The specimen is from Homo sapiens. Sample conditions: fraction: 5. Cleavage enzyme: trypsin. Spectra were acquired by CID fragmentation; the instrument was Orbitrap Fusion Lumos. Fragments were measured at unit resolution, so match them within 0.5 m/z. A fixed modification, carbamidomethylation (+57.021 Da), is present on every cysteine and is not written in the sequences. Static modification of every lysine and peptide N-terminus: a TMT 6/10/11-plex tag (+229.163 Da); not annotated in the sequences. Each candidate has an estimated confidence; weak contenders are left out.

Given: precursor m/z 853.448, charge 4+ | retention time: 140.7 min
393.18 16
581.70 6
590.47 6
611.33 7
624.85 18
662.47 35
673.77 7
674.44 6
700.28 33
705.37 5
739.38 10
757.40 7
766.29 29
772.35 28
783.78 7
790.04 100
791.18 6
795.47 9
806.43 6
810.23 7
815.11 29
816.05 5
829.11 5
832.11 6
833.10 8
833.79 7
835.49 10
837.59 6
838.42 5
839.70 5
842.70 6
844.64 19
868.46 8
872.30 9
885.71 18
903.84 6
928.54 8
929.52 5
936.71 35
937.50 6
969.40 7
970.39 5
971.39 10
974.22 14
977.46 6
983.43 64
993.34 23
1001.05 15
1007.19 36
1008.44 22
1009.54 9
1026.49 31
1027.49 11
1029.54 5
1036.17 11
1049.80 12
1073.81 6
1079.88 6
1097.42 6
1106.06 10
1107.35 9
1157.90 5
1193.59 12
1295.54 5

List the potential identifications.
KEIEVDSSPSVLEILDTAGTEQFASMR
Est. probability: 0.99
Alternatives: none found

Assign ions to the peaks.
393.18: y3, 611.33: y5, 739.38: y6, 868.46: y7, 969.40: y8, 1026.49: y9, 1097.42: y10, 766.29: b10(2+), 872.30: b12(2+), 936.71: b13(2+), 993.34: b14(2+), 1049.80: b15(2+), 1107.35: b16(2+), 1157.90: b17(2+), 1193.59: b18(2+), 1295.54: y12-18, 970.39: y8 iso1, 1027.49: y9 iso1

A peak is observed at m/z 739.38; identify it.
The peak at m/z 739.38 is the ion y6, which here means the last 6 residues (QFASMR), charge 1+.

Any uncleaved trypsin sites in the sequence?
Cleavage was missed after K1, for a total of 1.